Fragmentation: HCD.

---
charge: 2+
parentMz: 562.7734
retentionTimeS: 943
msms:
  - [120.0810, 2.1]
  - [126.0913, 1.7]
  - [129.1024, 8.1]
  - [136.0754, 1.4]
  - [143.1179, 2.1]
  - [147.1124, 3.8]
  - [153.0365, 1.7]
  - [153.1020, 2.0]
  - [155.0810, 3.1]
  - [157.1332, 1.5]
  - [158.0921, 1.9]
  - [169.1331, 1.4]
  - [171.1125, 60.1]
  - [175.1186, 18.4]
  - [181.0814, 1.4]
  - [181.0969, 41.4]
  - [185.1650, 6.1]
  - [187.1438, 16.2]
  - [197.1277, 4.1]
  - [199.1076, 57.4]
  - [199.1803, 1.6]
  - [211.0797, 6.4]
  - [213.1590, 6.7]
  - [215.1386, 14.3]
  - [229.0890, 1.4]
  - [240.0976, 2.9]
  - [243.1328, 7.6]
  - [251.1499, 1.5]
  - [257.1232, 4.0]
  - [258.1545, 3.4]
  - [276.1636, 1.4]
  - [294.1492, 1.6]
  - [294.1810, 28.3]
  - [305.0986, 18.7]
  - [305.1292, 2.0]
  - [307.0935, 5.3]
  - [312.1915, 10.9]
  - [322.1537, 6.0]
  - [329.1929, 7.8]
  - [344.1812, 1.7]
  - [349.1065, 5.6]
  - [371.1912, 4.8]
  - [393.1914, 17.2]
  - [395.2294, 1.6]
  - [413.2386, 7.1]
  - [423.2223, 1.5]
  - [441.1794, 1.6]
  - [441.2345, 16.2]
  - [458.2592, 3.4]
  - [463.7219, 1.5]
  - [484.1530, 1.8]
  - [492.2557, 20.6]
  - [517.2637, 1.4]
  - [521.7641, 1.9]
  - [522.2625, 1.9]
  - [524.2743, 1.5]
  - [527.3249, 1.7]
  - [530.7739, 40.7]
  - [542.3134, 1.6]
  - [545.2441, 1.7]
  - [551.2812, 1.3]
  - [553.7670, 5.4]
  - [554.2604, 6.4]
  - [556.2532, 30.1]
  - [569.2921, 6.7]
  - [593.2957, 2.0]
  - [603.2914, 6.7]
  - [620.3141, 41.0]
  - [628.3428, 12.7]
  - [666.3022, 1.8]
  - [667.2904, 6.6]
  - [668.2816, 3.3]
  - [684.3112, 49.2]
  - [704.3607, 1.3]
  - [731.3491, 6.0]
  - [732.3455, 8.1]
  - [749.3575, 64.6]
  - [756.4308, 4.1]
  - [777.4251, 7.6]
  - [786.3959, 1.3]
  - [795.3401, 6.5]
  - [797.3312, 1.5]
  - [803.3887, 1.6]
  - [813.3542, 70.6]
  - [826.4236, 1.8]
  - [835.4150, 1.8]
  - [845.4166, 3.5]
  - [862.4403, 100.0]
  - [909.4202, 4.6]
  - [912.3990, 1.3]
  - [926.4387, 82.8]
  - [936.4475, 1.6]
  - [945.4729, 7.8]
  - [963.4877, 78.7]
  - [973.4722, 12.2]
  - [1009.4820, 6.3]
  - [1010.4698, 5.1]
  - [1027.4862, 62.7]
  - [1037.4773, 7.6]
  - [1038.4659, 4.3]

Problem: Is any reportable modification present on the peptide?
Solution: Yes, the peptide carries oxidation on M8.

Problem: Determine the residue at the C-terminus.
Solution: Residue: arginine (R).

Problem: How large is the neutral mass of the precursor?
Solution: Mass (neutral) 1123.532 Da, computed as (m/z − 1.00728) × 2.

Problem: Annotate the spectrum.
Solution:
| m/z | ion |
|---|---|
| 862.44 | y7-CH4SO |
| 926.44 | y7 |
| 963.49 | y8-CH4SO |
| 813.35 | y6 |
| 749.36 | y6-CH4SO |
| 1027.49 | y8 |
| 171.11 | a2 |
| 199.11 | b2 |
| 684.31 | y5 |
| 181.10 | b2-H2O |
| 620.31 | y5-CH4SO |
| 530.77 | p-CH4SO²⁺ |
| 556.25 | y4 |
| 294.18 | b3-H2O |
| 492.26 | y4-CH4SO |
| 175.12 | y1 |
| 393.19 | y3 |
| 187.14 | int TL-CO |
| 441.23 | b4 |
| 215.14 | int TL |
| 312.19 | b3 |
| 329.19 | y3-CH4SO |
| 243.13 | int LE |
| 413.24 | a4 |
| 569.29 | b5 |
| 667.29 | y5-NH3 |
| 795.34 | y6-H2O |
| 554.26 | p-NH3²⁺ |
| 1009.48 | y8-H2O |
| 322.15 | y2 |
| 553.77 | p-H2O²⁺ |
| 371.19 | int LEQ |
| 909.42 | y7-NH3 |
| 197.13 | int TL-H2O |
| 258.15 | y2-CH4SO |
| 305.13 | y2-NH3 |
| 158.09 | y1-NH3 |
| 344.18 | int TLE |
| 803.39 | b7 |
| 423.22 | b4-H2O |
| 463.72 | y7²⁺ |
| 136.08 | imm. Y |
| 551.28 | b5-H2O |

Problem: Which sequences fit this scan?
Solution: PTLEQYAM(ox)R [confident]